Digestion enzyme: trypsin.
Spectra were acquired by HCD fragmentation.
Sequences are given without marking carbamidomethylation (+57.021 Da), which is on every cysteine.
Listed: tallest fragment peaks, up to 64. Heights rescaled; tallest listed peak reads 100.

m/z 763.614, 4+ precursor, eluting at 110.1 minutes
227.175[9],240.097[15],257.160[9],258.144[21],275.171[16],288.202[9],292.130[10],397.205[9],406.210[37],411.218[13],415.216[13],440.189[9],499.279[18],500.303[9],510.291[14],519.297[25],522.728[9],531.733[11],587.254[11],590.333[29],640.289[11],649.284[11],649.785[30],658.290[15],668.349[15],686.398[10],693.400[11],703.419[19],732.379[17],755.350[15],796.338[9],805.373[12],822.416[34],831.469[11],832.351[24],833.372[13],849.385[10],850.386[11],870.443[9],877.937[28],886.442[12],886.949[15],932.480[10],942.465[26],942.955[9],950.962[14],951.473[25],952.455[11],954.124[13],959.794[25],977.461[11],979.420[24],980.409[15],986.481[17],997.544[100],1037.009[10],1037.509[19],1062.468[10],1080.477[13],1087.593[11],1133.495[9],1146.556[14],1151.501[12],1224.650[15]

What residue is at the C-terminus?
Residue: lysine (K).

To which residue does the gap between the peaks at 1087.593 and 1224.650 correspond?
The difference is 137.057, which corresponds to histidine (H), residue mass 137.059.

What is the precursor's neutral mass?
3050.427 Da, which is the difference m/z − 1.00728 multiplied by 4.

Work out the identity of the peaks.
406.210 [y3]; 822.416 [y13(2+)]; 590.333 [y5]; 877.937 [y14-NH3(2+)]; 942.465 [y15-NH3(2+)]; 519.297 [y4]; 959.794 [y25(3+)]; 832.351 [b9]; 979.420 [b10]; 258.144 [y2-NH3]; 703.419 [y6]; 1037.509 [y17(2+) iso1]; 732.379 [y12-NH3(2+)]; 986.481 [y16(2+)]; 275.171 [y2]; 886.949 [y14(2+) iso1]; 668.349 [y11-NH3(2+)]; 1224.650 [y10]; 950.962 [y15(2+)]; 1080.477 [b11]; 1151.501 [b12]; 886.442 [y14(2+)]; 531.733 [b11-H2O(2+)]; 831.469 [y7]; 850.386 [b16(2+)]; 1087.593 [y9]; 1037.009 [y17(2+)]; 1062.468 [b11-H2O]; 292.130 [internal-QY]; 686.398 [y6-NH3]; 1133.495 [b12-H2O]; 257.160 [y2-H2O]

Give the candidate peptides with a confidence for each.
SSSGSAHFAFTAEQYQQHQQQLALMQK
Confidence in the match: 0.99

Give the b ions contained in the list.
b9, b10, b11, b12 and b16.

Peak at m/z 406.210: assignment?
The peak at m/z 406.210 is y3: the last 3 residues (MQK), charge 1+.

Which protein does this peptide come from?
Enhancer of polycomb homolog 1 (EPC1, Q9H2F5), residues 574 to 600.

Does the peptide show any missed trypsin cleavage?
None present.